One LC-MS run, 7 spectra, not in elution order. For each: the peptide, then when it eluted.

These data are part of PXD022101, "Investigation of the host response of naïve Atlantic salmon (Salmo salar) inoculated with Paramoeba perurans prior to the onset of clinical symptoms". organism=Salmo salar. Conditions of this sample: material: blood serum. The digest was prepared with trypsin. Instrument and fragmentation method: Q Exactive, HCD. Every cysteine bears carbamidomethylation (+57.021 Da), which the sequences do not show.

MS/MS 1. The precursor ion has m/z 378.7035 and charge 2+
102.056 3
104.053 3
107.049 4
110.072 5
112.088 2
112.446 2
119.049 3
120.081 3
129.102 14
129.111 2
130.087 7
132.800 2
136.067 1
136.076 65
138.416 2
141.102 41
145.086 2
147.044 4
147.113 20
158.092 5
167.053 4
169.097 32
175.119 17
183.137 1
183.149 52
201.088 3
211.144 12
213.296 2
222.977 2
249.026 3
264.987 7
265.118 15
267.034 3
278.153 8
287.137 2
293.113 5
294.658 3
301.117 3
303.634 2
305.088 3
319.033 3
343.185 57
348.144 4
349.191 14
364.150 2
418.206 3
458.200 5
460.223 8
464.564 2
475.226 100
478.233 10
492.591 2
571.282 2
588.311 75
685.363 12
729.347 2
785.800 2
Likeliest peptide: APIGNER
Probability: 0.95
Runners-up: nothing close
Peak identities: 175.12 (y1) | 418.21 (y3) | 475.23 (y4) | 588.31 (y5) | 294.66 (y5++) | 685.36 (y6) | 343.19 (y6++) | 169.10 (b2) | 158.09 (y1-NH3) | 287.14 (y2-NH3) | 458.20 (y4-NH3) | 571.28 (y5-NH3) | 141.10 (a2) | 183.15 (internal PI-CO) | 211.14 (internal PI) | 301.12 (internal GNE) | 102.06 (immonium E) | 112.09 (immonium R-NH3)
Retention time: 8.1 min

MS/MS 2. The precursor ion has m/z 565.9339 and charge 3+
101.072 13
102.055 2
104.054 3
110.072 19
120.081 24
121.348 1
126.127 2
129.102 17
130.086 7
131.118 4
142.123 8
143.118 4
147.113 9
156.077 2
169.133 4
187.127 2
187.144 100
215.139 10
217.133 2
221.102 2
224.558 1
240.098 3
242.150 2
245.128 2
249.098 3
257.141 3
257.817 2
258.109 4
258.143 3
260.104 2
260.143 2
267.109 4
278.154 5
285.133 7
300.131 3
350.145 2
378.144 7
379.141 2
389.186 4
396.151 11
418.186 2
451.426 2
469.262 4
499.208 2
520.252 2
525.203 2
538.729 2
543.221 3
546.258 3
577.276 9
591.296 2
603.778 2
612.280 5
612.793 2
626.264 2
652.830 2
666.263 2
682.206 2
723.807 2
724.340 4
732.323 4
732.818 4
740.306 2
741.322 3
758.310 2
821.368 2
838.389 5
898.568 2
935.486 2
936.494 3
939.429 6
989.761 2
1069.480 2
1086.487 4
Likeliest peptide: TIEEHFTNFGNQMK
Probability: 0.99
Runners-up: nothing close
Peak identities: 147.11 (y1) | 278.15 (y2) | 520.25 (y4) | 577.28 (y5) | 724.34 (y6) | 838.39 (y7) | 939.43 (y8) | 1086.49 (y9) | 612.28 (y10++) | 741.32 (y12++) | 215.14 (b2) | 129.10 (y1-H2O) | 130.09 (y1-NH3) | 260.14 (y2-H2O) | 389.19 (y3-NH3) | 821.37 (y7-NH3) | 1069.48 (y9-NH3) | 603.78 (y10-NH3++) | 732.32 (y12-H2O++) | 732.82 (y12-NH3++) | 187.14 (a2) | 249.10 (internal EH-H2O) | 260.10 (internal QM) | 267.11 (internal EH) | 285.13 (internal HF) | 300.13 (internal GNQ) | 396.15 (internal EEH) | 543.22 (internal EEHF) | 101.07 (immonium Q) | 102.06 (immonium E) | 104.05 (immonium M) | 110.07 (immonium H) | 120.08 (immonium F)
Retention time: 30.0 min

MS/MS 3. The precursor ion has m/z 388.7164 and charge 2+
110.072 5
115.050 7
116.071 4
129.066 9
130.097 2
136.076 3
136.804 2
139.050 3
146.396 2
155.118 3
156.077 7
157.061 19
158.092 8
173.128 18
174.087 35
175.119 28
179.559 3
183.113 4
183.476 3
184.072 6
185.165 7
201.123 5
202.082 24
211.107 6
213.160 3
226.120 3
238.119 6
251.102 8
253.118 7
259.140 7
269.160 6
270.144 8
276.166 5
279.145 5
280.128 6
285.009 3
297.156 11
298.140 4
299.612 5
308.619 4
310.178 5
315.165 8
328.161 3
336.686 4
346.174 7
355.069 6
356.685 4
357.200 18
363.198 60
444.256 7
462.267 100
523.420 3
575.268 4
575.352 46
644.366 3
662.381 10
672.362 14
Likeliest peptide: NSLVSTR
Probability: 0.99
Runners-up: nothing close
Peak identities: 175.12 (y1) | 276.17 (y2) | 363.20 (y3) | 462.27 (y4) | 575.35 (y5) | 662.38 (y6) | 202.08 (b2) | 315.17 (b3) | 158.09 (y1-NH3) | 259.14 (y2-NH3) | 346.17 (y3-NH3) | 444.26 (y4-H2O) | 644.37 (y6-H2O) | 184.07 (b2-H2O) | 297.16 (b3-H2O) | 298.14 (b3-NH3) | 174.09 (a2) | 173.13 (internal SL-CO) | 183.11 (internal SL-H2O) | 185.17 (internal LV-CO) | 201.12 (internal SL) | 213.16 (internal LV)
Retention time: 12.0 min

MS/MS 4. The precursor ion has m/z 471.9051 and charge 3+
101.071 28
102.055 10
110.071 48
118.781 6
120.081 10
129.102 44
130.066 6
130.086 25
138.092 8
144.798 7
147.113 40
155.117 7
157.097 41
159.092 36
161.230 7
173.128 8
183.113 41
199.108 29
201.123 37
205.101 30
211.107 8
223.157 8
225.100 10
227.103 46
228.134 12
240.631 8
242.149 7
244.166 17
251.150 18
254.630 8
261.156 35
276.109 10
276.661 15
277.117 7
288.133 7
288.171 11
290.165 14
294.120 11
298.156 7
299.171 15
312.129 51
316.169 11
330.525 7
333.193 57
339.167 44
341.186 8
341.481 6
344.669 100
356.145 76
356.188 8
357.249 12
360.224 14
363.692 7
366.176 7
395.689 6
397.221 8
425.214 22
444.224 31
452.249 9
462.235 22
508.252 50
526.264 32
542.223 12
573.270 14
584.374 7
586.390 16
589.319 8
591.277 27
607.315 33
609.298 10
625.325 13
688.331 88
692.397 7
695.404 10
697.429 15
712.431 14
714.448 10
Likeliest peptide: SSHLTVTPEEWK
Probability: 0.99
Runners-up: nothing close
Peak identities: 147.11 (y1) | 333.19 (y2) | 462.24 (y3) | 591.28 (y4) | 688.33 (y5) | 344.67 (y5++) | 312.13 (b3) | 425.21 (b4) | 526.26 (b5) | 625.33 (b6) | 363.69 (b7++) | 129.10 (y1-H2O) | 130.09 (y1-NH3) | 316.17 (y2-NH3) | 444.22 (y3-H2O) | 573.27 (y4-H2O) | 294.12 (b3-H2O) | 508.25 (b5-H2O) | 254.63 (b5-H2O++) | 607.32 (b6-H2O) | 397.22 (a4) | 173.13 (internal TV-CO) | 183.11 (internal TV-H2O) | 199.11 (internal TP) | 201.12 (internal TV) | 223.16 (internal HL-CO) | 225.10 (internal SH) | 227.10 (internal PE) | 251.15 (internal HL) | 356.15 (internal PEE) | 542.22 (internal PEEW) | 102.06 (immonium E) | 110.07 (immonium H) | 159.09 (immonium W)
Retention time: 25.5 min

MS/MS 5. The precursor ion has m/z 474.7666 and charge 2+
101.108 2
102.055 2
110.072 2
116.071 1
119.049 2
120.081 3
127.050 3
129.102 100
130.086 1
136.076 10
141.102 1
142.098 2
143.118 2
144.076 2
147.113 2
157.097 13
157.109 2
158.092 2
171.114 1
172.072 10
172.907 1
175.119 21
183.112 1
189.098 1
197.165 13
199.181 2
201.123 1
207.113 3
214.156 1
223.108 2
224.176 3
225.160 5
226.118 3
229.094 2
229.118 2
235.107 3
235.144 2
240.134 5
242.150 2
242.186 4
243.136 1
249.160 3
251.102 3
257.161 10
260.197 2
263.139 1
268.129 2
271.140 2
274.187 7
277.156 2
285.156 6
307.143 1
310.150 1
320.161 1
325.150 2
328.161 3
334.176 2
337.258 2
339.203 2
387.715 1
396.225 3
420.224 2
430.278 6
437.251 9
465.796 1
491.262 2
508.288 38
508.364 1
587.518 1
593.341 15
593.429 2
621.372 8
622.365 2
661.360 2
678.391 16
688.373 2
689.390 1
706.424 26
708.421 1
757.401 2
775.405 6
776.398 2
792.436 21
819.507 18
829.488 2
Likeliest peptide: GVNGIAYVR
Probability: 0.99
Runners-up: nothing close
Peak identities: 175.12 (y1) | 274.19 (y2) | 437.25 (y3) | 508.29 (y4) | 621.37 (y5) | 678.39 (y6) | 792.44 (y7) | 157.10 (b2) | 271.14 (b3) | 328.16 (b4) | 157.11 (y1-H2O) | 158.09 (y1-NH3) | 257.16 (y2-NH3) | 420.22 (y3-NH3) | 491.26 (y4-NH3) | 661.36 (y6-NH3) | 775.41 (y7-NH3) | 310.15 (b4-H2O) | 129.10 (a2) | 143.12 (internal GI-CO) | 144.08 (internal NG-CO) | 171.11 (internal GI) | 172.07 (internal NG) | 207.11 (internal AY-CO) | 235.11 (internal AY) | 235.14 (internal YV-CO) | 242.15 (internal GIA) | 263.14 (internal YV) | 285.16 (internal NGI) | 334.18 (internal AYV) | 136.08 (immonium Y)
Probable co-eluting peptide: KLLYGVVR, 2+, precursor 474.30. Ions: 242.19 (b2) | 430.28 (y4) | 593.34 (y5) | 706.42 (y6) | 819.51 (y7)
Retention time: 23.1 min

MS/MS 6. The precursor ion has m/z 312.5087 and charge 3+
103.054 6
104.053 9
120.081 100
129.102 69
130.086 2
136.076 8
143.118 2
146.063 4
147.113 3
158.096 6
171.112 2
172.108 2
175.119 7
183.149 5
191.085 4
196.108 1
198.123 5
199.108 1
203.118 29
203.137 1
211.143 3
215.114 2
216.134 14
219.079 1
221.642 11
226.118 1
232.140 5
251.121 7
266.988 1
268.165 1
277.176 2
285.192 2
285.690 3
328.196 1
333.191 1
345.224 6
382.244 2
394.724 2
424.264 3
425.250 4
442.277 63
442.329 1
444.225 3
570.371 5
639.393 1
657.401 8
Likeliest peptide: FMSKPLGR
Probability: 0.99
Runners-up: nothing close
Peak identities: 175.12 (y1) | 232.14 (y2) | 345.22 (y3) | 442.28 (y4) | 221.64 (y4++) | 570.37 (y5) | 285.69 (y5++) | 657.40 (y6) | 394.72 (y7++) | 215.11 (y2-NH3) | 328.20 (y3-NH3) | 424.26 (y4-H2O) | 425.25 (y4-NH3) | 277.18 (y5-NH3++) | 639.39 (y6-H2O) | 251.12 (a2) | 143.12 (internal LG-CO) | 171.11 (internal LG) | 183.15 (internal PL-CO) | 191.09 (internal MS-CO) | 198.12 (internal SK-H2O) | 211.14 (internal PL) | 216.13 (internal SK) | 219.08 (internal MS) | 268.17 (internal PLG) | 444.23 (internal MSKP) | 104.05 (immonium M) | 120.08 (immonium F)
Retention time: 15.9 min

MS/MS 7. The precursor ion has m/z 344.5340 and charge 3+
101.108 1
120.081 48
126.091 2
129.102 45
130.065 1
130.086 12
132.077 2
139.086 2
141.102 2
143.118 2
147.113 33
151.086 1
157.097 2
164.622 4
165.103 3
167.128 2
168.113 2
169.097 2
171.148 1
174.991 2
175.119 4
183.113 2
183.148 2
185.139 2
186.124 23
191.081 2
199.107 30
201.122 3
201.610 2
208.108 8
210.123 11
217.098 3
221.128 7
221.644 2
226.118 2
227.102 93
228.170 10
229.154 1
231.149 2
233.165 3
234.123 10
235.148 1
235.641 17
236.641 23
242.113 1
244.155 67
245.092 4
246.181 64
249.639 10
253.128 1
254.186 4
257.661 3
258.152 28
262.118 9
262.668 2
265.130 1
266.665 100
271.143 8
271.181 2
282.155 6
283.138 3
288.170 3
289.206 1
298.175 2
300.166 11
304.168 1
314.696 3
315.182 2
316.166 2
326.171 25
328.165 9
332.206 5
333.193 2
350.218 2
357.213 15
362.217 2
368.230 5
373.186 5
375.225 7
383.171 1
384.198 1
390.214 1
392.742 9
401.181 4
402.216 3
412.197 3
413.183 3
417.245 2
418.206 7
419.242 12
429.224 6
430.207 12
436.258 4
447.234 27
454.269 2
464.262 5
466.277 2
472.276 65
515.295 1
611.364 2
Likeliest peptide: GKNFIPEVK
Probability: 0.99
Runners-up: nothing close
Peak identities: 147.11 (y1) | 246.18 (y2) | 375.23 (y3) | 472.28 (y4) | 236.64 (y4++) | 186.12 (b2) | 300.17 (b3) | 447.23 (b4) | 129.10 (y1-H2O) | 130.09 (y1-NH3) | 228.17 (y2-H2O) | 229.15 (y2-NH3) | 357.21 (y3-H2O) | 454.27 (y4-H2O) | 168.11 (b2-H2O) | 169.10 (b2-NH3) | 282.16 (b3-H2O) | 283.14 (b3-NH3) | 429.22 (b4-H2O) | 430.21 (b4-NH3) | 419.24 (a4) | 326.17 (internal PEV) | 390.21 (internal KNF) | 101.11 (immonium K) | 120.08 (immonium F)
Retention time: 22.1 min